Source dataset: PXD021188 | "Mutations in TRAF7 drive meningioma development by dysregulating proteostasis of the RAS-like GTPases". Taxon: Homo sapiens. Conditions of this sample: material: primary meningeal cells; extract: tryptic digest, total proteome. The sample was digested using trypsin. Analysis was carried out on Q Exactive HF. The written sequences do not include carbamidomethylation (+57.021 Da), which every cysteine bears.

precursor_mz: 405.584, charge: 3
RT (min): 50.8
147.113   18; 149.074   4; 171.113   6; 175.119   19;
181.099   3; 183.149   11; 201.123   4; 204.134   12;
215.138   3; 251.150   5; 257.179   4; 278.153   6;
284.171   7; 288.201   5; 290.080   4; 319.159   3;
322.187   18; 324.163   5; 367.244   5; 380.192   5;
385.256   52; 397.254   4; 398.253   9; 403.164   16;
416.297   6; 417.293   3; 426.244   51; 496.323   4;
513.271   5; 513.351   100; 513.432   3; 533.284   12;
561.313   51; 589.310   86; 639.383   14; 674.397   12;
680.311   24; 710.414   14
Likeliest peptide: RTPAYIPIRK
Reliability: confident, 99%
Modified residues: none
Elemental formula: C56H95N17O13
Theoretical neutral mass: 1213.7295 Da
Bonds covered: 5 of 9
From protein: Procollagen galactosyltransferase 1 (COLGALT1, Q8NBJ5)
Species: Homo sapiens
Peak annotations:
- 513.351: y(4)+
- 589.310: b(5)+
- 426.244: b(4)+
- 561.313: a(5)+
- 147.113: y(1)+
- 398.253: a(4)+
- 416.297: y(3)+
- 367.244: PIR internal
- 257.179: y(4)++
- 496.323: y(4)-NH3+